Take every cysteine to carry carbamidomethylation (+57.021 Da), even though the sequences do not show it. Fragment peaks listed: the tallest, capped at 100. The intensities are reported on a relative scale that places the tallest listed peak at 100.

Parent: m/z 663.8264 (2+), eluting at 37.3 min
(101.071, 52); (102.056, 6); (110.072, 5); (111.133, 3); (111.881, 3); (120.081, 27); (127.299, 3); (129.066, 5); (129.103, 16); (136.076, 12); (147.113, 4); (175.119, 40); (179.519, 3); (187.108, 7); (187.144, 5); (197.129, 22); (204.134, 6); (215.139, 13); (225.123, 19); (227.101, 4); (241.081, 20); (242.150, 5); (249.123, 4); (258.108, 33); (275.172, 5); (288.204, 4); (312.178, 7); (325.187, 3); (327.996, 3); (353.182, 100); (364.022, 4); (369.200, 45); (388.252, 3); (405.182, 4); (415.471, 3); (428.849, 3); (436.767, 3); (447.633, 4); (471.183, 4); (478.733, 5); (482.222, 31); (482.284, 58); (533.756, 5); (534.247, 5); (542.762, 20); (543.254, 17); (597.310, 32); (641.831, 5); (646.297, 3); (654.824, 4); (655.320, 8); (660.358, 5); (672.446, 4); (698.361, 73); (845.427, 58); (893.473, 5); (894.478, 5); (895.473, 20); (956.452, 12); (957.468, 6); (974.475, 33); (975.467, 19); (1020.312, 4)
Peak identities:
y1 +R 175.119
y2 +H 312.178
y3 +G 369.200
y4 +L 482.284
y5 +D 597.310
y6 +T 698.361
y7 +F 845.427
y8 +E 974.475
b2 +[Gln->pyro-Glu]-QL 225.123
b3 +Q 353.182
b4 +E 482.222
y8-H2O 956.452
y8-H2O²⁺ 478.733
y9-H2O²⁺ 542.762
y9-NH3²⁺ 543.254
a2 197.129
a3 325.187
prec-H2O²⁺ 654.824
internal LQ 242.150
internal FT 249.123
internal QE 258.108
Imm-Q 101.071
Imm-E 102.056
Imm-H 110.072
Imm-F 120.081
Top candidate: [Gln->pyro-Glu]-QLQEFTDLGHR (99%)
Modified residues: cyclisation to pyroglutamate on the N-terminus; Elemental formula: C58H87N17O19; Calculated monoisotopic mass: 1325.6364 Da; Precursor error: +1.4 ppm; Matched intensity: 75%; Bond coverage: 9 of 10; Species: Homo sapiens; Residues the ladder does not order: Q1-L2

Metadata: The biological material was derived from Homo sapiens. Conditions of this sample: run type: fraction series; strain: Hep3B; material: cells; health: hepatocellular carcinoma; method: Q Exactive, data-dependent LC-MS/MS; fraction: fraction 4. The technique used to fragment the peptides was HCD.